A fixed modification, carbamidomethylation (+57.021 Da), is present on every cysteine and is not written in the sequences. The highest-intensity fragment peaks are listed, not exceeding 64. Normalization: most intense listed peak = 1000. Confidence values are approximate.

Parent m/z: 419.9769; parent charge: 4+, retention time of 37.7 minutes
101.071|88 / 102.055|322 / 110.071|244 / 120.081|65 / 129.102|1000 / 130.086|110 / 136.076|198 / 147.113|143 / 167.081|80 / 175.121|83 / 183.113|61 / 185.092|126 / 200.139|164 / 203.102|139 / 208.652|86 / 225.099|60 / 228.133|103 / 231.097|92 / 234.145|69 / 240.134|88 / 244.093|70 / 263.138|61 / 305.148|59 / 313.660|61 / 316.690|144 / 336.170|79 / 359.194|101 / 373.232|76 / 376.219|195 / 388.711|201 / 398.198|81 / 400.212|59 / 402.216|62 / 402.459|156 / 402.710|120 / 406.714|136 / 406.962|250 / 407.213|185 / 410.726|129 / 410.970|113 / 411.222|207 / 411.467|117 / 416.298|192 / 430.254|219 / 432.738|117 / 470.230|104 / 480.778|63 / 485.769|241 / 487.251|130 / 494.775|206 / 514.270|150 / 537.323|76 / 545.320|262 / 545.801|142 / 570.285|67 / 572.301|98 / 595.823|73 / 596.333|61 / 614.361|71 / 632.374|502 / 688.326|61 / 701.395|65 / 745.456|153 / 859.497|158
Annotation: 147.113: y1; 416.298: y3; 208.652: y3 2+; 632.374: y5; 316.690: y5 2+; 745.456: y6; 373.232: y6 2+; 859.497: y7; 430.254: y7 2+; 494.775: y8 2+; 595.823: y10 2+; 359.194: b3; 487.251: b4; 129.102: y1-H2O; 130.086: y1-NH3; 200.139: y3-NH3 2+; 614.361: y5-H2O; 485.769: y8-H2O 2+; 240.134: b2-H2O; 570.285: b5-H2O; 336.170: b6-H2O 2+; 101.071: imm(Q); 102.055: imm(E)
Proposed peptides:
  KETQTTENLSELRK [99%]
Elemental formula: C69H121N21O27; Calculated mass: 1675.8741 Da; Precursor error: +2.6 ppm; Backbone bonds with an ion: 8 of 13; Residues the ladder does not order: K1-T3, S10-E11, L12-R13

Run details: Digested with trypsin. Fragment spectra were generated by HCD and measured on Orbitrap Exploris 480.